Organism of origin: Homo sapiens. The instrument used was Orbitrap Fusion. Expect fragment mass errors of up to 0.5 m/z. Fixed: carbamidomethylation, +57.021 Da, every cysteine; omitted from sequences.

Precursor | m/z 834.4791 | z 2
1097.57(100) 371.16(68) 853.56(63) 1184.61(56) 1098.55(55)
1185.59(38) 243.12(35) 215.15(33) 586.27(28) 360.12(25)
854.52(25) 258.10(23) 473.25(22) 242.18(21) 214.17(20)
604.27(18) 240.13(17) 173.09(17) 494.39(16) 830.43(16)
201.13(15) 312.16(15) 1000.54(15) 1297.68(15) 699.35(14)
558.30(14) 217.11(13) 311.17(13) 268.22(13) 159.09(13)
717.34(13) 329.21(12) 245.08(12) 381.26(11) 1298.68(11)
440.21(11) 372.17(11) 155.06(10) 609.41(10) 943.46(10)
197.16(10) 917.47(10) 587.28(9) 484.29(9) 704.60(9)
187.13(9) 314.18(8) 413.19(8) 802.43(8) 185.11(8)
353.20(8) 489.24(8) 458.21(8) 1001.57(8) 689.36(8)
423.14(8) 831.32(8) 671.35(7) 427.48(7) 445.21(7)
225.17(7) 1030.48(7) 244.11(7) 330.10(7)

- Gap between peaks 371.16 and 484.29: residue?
  Difference 113.13, in line with leucine or isoleucine (L/I) (residue mass 113.08).

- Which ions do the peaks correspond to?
  155.06: y1 | 268.22: y2 | 381.26: y3 | 494.39: y4 | 609.41: y5 | 853.56: y7 | 427.48: y7++ | 1000.54: y8 | 1097.57: y9 | 1184.61: y10 | 1297.68: y11 | 243.12: b2 | 371.16: b3 | 484.29: b4 | 225.17: b2-H2O | 353.20: b3-H2O | 215.15: a2 | 372.17: b3 isotope | 854.52: y7 isotope | 1001.57: y8 isotope | 1098.55: y9 isotope | 1185.59: y10 isotope | 1298.68: y11 isotope

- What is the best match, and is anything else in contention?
  IEQLSPFPFDLLLK(+8.01)
Confidence: 99%

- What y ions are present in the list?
  y1, y2, y3, y4, y5, y7, y8, y9, y10 and y11.

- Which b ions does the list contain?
  b2, b3 and b4.

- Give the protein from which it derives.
  2-oxoglutarate dehydrogenase complex component E1 (OGDH, Q02218), residues 930 to 943.